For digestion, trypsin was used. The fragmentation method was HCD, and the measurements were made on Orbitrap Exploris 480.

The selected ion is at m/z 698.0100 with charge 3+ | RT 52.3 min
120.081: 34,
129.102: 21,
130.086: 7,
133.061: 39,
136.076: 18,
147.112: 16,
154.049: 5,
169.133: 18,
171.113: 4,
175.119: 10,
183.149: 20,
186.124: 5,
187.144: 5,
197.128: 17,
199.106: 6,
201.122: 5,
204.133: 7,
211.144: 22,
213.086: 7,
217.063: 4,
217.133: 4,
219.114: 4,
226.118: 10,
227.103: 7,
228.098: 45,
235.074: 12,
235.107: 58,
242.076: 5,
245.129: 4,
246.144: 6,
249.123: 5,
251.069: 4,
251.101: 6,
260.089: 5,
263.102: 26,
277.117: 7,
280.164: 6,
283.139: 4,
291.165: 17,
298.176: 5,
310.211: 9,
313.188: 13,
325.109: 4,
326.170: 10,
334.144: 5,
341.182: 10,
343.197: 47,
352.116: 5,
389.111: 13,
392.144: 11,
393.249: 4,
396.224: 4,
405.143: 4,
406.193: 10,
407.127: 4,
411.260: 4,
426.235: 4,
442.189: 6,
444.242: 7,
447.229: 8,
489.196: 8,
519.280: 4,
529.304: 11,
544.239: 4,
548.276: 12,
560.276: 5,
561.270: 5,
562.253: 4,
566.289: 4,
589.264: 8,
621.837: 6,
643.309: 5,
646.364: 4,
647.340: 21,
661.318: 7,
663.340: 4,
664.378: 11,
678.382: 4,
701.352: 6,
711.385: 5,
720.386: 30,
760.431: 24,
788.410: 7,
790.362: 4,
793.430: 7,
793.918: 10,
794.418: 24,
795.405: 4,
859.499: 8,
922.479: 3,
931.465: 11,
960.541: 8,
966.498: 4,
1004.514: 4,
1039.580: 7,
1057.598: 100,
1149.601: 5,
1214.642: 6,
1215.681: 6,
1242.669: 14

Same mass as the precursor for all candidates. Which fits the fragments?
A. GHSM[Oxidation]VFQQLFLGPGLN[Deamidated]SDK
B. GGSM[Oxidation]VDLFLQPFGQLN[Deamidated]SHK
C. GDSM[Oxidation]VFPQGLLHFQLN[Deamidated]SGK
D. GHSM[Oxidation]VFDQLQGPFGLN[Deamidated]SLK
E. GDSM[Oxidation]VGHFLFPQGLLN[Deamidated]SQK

C.

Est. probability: 99%
Labelled peaks:
- 147.112: y1
- 204.133: y2
- 291.165: y3
- 406.193: y4
- 519.280: y5
- 647.340: y6
- 794.418: y7
- 931.465: y8
- 1214.642: y11
- 720.386: y13 2+
- 793.918: y14 2+
- 260.089: b3
- 407.127: b4
- 129.102: y1-H2O
- 130.086: y1-NH3
- 186.124: y2-H2O
- 663.340: y12-NH3 2+
- 711.385: y13-H2O 2+
- 242.076: b3-H2O
- 389.111: b4-H2O
- 589.264: b6-CH4SO
- 283.139: internal PQG
- 334.144: internal SM[Oxidation]V
- 396.224: internal PQGL
- 646.364: internal PQGLLH
- 120.081: imm(F)